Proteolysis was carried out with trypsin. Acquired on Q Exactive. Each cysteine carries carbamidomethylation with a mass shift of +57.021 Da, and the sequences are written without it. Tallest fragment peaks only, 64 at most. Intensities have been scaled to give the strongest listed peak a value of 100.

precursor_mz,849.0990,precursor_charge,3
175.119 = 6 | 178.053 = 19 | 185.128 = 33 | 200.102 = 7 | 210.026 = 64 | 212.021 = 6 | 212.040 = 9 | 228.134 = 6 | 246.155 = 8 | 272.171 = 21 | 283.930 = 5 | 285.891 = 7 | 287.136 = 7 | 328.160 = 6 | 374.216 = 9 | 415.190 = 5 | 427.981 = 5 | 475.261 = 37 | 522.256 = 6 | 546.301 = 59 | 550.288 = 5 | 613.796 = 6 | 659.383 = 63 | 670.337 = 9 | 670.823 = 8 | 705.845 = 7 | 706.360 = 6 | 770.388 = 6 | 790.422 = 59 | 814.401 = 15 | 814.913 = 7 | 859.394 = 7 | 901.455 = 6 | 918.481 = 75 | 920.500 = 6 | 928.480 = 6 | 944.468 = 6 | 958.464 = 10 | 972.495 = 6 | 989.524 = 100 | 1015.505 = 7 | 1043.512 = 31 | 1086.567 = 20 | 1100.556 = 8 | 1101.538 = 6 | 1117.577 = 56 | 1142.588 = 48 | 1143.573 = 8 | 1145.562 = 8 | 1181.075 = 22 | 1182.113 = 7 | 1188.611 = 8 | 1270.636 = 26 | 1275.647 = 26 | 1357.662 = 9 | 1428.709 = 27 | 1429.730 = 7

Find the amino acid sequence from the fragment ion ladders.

Precursor m/z 849.0990, charge 3+, neutral mass 2544.275 Da.

Here is the y series, read from the C-terminus and starting from water plus a proton (19.018):
y1 175.119: +156.101 = R
y2 246.155: +71.036 = A
y3 374.216: +128.061 = Q
y4 475.261: +101.045 = T
y5 546.301: +71.040 = A
y6 659.383: +113.082 = L/I
y7 790.422: +131.039 = M
y8 918.481: +128.059 = Q
y9 989.524: +71.043 = A
y10 1117.577: +128.053 = Q
y11 1188.611: +71.034 = A
y12 1275.647: +87.036 = S
Subtract the last y ion from the whole peptide (MH+): 1269.64 = an open gap

b ladder (N-terminus first), start = proton (1.007):
b2 185.128: +184.121 = a gap that could be A + L/I
b ion 928.480: +743.352 = an open gap
b ion 1043.512: +115.032 = D
b ion 1142.588: +99.076 = V
b ion 1270.636: +128.048 = Q
b ion 1357.662: +87.026 = S
b ion 1428.709: +71.047 = A

The steps fix <gap 184.121><gap 743.352>DVQSAQAQMLATQAR, where a mass stands for residues that they leave open. L stands for leucine or isoleucine, which have the same mass.

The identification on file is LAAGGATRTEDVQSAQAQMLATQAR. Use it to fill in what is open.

Gap 184.121 -> LA (184.121)
Gap 743.352 -> AGGATRTE (743.356)
Calculated mass 2544.271 Da; observed 2544.275 Da.

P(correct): 0.99
Annotated peaks: 175.119 (y1), 246.155 (y2), 374.216 (y3), 475.261 (y4), 546.301 (y5), 659.383 (y6), 790.422 (y7), 918.481 (y8), 989.524 (y9), 1117.577 (y10), 1188.611 (y11), 1275.647 (y12), 1145.562 (y22^2), 1181.075 (y23^2), 185.128 (b2), 928.480 (b10), 1043.512 (b11), 522.256 (b11^2), 1142.588 (b12), 1270.636 (b13), 1357.662 (b14), 1428.709 (b15), 814.401 (b17^2), 901.455 (y8-NH3), 972.495 (y9-NH3), 1100.556 (y10-NH3), 550.288 (y10-H2O^2), 670.337 (b14-H2O^2), 670.823 (b14-NH3^2), 705.845 (b15-H2O^2), 200.102 (int AQ), 228.134 (int VQ), 287.136 (int QSA), 328.160 (int QAQ), 415.190 (int QSAQ)